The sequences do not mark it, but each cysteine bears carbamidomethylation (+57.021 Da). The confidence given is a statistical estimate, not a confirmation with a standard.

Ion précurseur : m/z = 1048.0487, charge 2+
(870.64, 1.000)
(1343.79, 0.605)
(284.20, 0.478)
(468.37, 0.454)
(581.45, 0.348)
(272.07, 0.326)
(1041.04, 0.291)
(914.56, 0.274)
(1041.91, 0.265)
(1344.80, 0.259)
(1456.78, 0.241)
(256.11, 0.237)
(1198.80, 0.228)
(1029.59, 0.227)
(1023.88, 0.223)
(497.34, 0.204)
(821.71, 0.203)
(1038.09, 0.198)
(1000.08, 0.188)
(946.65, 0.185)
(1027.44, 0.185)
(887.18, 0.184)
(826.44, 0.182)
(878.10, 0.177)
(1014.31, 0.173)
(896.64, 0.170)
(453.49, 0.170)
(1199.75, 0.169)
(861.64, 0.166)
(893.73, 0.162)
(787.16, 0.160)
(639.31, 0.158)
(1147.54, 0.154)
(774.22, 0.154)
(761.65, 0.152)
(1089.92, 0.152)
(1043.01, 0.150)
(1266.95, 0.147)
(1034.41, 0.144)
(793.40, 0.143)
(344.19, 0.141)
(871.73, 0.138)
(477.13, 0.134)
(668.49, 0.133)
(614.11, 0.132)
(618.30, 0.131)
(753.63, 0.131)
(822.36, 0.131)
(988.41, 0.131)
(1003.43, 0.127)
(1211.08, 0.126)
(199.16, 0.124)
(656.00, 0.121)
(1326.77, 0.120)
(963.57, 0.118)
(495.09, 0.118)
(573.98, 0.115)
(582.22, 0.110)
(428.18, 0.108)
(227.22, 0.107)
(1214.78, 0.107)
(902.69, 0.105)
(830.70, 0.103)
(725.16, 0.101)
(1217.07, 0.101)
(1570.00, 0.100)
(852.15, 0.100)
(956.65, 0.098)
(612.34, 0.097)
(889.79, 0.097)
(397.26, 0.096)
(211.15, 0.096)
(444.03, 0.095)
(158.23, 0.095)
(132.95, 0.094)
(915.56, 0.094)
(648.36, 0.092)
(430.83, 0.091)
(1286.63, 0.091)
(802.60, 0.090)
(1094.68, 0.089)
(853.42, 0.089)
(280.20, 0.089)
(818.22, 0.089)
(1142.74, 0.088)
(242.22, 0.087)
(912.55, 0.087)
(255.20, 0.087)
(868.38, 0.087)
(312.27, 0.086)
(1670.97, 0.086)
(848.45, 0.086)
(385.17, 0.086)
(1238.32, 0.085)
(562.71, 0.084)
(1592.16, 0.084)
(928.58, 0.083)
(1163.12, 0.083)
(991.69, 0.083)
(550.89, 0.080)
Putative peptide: LLEPWLGSGLDMSDLPVPR (very high)
Mods: none
Formula: C95H151N23O28S
Precursor error: +0.4 ppm
Explained intensity: 30%
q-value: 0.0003
Protein match: ABC transporter permease (KEC54_16015, A0A1P8QT76)
Taxon: Methylorubrum extorquens
Precursor neutral mass: 2094.083 Da
Order taken from the database: P4-W5, M12-D14, P16-V17, P18-R19
Peak assignments:
m/z 199.16: a2
m/z 227.22: b2
m/z 255.20: y2-NH3
m/z 272.07: y2
m/z 468.37: y4
m/z 581.45: y5
m/z 639.31: b5
m/z 870.64: y16++
m/z 896.64: b8
m/z 914.56: y8
m/z 915.56: y8 isotope
m/z 991.69: y18++
m/z 1029.59: y9
m/z 1142.74: y10
m/z 1286.63: y12
m/z 1343.79: y13
m/z 1344.80: y13 isotope
m/z 1456.78: y14

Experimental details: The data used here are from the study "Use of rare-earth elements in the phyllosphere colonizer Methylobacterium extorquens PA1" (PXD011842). The sample was taken from Methylorubrum extorquens PA1. Sample conditions: strain: PA1; material: bacterial cells. The digesting enzyme was trypsin. Instrument: Orbitrap Fusion, HCD. Fragments were measured at unit resolution, so match them within 0.5 m/z.